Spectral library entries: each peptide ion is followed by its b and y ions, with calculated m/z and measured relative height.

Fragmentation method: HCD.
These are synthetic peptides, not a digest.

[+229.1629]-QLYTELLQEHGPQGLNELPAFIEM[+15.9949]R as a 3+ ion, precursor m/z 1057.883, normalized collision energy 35
[120.081] 30 imm F
[175.119] 200 y1+
[322.154] 130 y2+
[358.229] 450 b1+
[451.197] 40 y3+
[471.313] 360 b2+
[564.281] 40 y4+
[634.376] 300 b3+
[711.349] 30 y5+
[735.424] 200 b4+
[742.901] 220 b10++
[771.412] 360 b11++
[815.917] 20 y14++
[819.938] 40 b12++
[844.427] 30 y15++
[864.466] 949 b5+
[879.439] 300 y7+
[883.967] 200 b13++
[912.478] 160 b14++
[912.957] 190 y16++
[969.020] 140 b15++
[977.551] 999 b6+
[992.523] 100 y8+
[1026.042] 140 b16++
[1090.635] 759 b7+
[1121.566] 40 y9+
[1147.105] 250 b18++
[1154.591] 50 y20++
[1218.693] 430 b8+
[1235.609] 90 y10+
[1347.736] 599 b9+
[1361.226] 20 b22++
[1405.714] 80 y12+
[1407.710] 30 y24++
[1425.747] 20 b23++
[1484.795] 130 b10+
[1541.816] 80 b11+
[1630.826] 60 y14+
[1687.847] 70 y15+
[1824.906] 20 y16+

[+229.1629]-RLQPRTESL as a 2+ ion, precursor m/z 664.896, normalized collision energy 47
[132.102] 562 y1+
[219.134] 687 y2+
[362.737] 219 b4++
[386.271] 999 b1+
[440.788] 312 b5++
[449.224] 219 y4+
[491.311] 94 b6++
[499.355] 749 b2+
[555.833] 437 b7++
[599.349] 187 b8++
[605.325] 94 y5+
[627.414] 593 b3+
[702.378] 562 y6+
[724.467] 281 b4+
[830.437] 624 y7+
[943.521] 624 y8+

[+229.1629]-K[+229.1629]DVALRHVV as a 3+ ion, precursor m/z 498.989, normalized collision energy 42
[118.086] 40 y1+
[217.155] 80 y2+
[294.218] 70 b1++
[351.731] 999 b2++
[354.214] 190 y3+
[401.265] 220 b3++
[436.784] 539 b4++
[510.315] 70 y4+
[571.377] 230 b6++
[623.399] 80 y5+
[694.436] 200 y6+
[702.455] 70 b2+
[793.504] 340 y7+
[872.561] 50 b4+
[908.531] 130 y8+
[985.645] 50 b5+